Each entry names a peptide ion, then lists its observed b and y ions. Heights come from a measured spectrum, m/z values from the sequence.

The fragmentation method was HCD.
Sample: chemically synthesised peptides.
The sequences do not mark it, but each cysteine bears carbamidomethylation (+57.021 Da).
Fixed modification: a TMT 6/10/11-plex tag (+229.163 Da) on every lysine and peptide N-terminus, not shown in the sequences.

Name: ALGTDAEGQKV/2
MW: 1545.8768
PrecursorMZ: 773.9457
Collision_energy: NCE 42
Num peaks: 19
301.21 100 b1
414.29 34 b2
471.31 19 b3
475.34 24 y2
572.36 10 b4
603.40 8 y3
660.42 31 y4
687.39 61 b5
715.41 6 b10^2+
758.42 13 b6
789.47 8 y5
860.50 23 y6
887.47 16 b7
944.49 7 b8
975.53 6 y7
1072.55 8 b9
1076.58 4 y8
1133.60 10 y9
1246.68 7 y10

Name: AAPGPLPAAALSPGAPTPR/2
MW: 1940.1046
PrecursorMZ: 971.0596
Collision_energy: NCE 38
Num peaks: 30
175.12 3 y1
272.17 8 y2
301.21 96 b1
372.24 100 b2
469.30 3 b3
470.27 7 y4
526.32 12 b4
541.31 2 y5
603.34 2 y13^2+
623.37 1 b5
695.38 10 y7
736.46 9 b6
782.42 6 y8
785.44 3 y17^2+
820.96 1 y18^2+
895.50 3 y9
904.55 1 b8
966.54 4 y10
975.58 2 b9
1037.57 4 y11
1046.62 2 b10
1108.61 2 y12
1159.70 1 b11
1205.66 22 y13
1246.74 1 b12
1318.75 1 y14
1415.80 3 y15
1472.82 3 y16
1569.87 10 y17
1640.91 1 y18

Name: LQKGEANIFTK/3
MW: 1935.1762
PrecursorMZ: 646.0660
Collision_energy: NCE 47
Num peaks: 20
343.25 96 b1
376.28 100 y1
414.79 15 b3^2+
471.31 58 b2
477.32 84 y2
507.82 71 b5^2+
543.34 37 b6^2+
600.36 98 b7^2+
624.39 66 y3
656.90 8 b8^2+
730.44 5 b9^2+
737.48 11 y4
797.47 2 y10^2+
851.52 9 y5
885.59 3 b4
922.56 8 y6
1014.63 13 b5
1085.67 4 b6
1108.62 7 y8
1199.71 14 b7

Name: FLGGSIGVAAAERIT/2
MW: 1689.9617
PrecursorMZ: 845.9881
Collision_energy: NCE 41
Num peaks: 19
377.24 100 b1
389.25 28 y3
490.32 28 b2
547.34 14 b3
604.37 11 b4
691.40 32 b5
729.92 28 b13^2+
786.46 11 b14^2+
804.48 12 b6
861.50 61 b7
887.49 16 y9
960.57 16 b8
1031.61 18 b9
1102.65 11 b10
1144.63 11 y12
1173.68 11 b11
1201.65 23 y13
1302.73 9 b12
1314.74 25 y14

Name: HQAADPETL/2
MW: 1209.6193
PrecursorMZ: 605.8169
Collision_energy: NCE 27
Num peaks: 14
132.10 3 y1
233.15 27 y2
367.23 4 b1
376.70 22 b5^2+
425.22 7 b6^2+
459.24 30 y4
489.75 48 b7^2+
540.27 38 b8^2+
566.32 7 b3
574.27 5 y5
637.36 15 b4
752.39 100 b5
849.44 3 b6
978.48 21 b7

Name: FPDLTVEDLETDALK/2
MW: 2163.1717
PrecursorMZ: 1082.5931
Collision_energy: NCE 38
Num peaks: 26
376.28 65 y1
377.24 100 b1
474.29 4 b2
489.36 24 y2
560.40 78 y3
589.32 78 b3
675.42 14 y4
702.40 16 b4
776.47 21 y5
803.45 19 b5
902.52 7 b6
905.51 11 y6
1018.60 18 y7
1031.56 7 b7
1133.63 8 y8
1146.59 20 b8
1259.67 4 b9
1262.67 11 y9
1361.74 6 y10
1388.71 4 b10
1462.78 5 y11
1575.87 4 y12
1604.79 6 b12
1675.83 2 b13
1787.95 6 y14
1788.91 4 b14